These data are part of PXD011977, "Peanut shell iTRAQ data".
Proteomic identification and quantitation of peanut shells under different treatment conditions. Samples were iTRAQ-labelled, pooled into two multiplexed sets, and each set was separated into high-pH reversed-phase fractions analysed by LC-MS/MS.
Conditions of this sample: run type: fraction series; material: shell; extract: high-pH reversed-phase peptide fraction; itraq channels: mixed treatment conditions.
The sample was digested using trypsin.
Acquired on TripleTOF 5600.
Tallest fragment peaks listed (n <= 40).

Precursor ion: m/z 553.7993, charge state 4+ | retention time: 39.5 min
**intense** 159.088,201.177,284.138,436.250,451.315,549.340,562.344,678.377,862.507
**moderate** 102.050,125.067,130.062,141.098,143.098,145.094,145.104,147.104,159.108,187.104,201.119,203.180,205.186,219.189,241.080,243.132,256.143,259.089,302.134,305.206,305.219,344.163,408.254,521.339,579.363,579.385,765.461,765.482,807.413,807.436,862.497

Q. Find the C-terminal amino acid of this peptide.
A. K (lysine).

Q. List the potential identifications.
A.
- (itraq8)-MLEEESVDLPWQK(itraq8) (very high)

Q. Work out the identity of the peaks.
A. int. LE (243.132) | int. PW-CO (256.143) | int. PW (284.138) | int. SVD (302.134) | a(1) (408.254) | b(1) (436.250) | y(1) (451.315) | a(2) (521.339) | b(2) (549.340) | y(2)-NH3 (562.344) | y(2) (579.385) | b(3) (678.377) | y(3) (765.461) | b(4) (807.413) | y(4) (862.507)

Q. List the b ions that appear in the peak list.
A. b1, b2, b3 and b4.